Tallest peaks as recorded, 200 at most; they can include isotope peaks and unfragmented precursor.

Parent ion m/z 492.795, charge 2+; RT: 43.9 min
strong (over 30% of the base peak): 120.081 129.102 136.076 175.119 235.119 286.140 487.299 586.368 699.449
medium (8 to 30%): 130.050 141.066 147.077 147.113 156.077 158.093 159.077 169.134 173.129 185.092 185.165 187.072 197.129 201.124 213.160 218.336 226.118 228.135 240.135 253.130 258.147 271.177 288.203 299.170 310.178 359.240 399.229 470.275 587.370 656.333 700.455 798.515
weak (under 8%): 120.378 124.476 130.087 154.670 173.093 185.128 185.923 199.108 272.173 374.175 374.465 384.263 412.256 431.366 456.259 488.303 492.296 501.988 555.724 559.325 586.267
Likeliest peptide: ADVIVQAIR
Estimated confidence: near certain
Modifications: none
Molecular formula: C43H77N13O13
Share of listed intensity explained: 43%
Cleavages seen: 7 of 8
Precursor neutral mass: 983.575 Da
Cleavage: one end was not made by the enzyme
Order taken from the database: A1-D2
Ion assignments:
y1 175.119
y2 288.203
y3 359.240
y4 487.299
y5 586.368
y6 699.449
y7 798.515
b2 187.072
b3 286.140
y1-NH3 158.093
y2-NH3 271.177
y4-NH3 470.275
a2 159.077
a3 258.147
int(VQA) 299.170
int(IVQA) 412.256
y4 iso1 488.303
y5 iso1 587.370
y6 iso1 700.455

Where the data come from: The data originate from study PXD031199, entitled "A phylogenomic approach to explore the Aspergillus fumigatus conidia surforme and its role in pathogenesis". Recorded for this sample: material: conidial surface peptides (trypsin shaving); medium: potato dextrose agar. For digestion, trypsin was used. Acquisition was done on Q Exactive HF.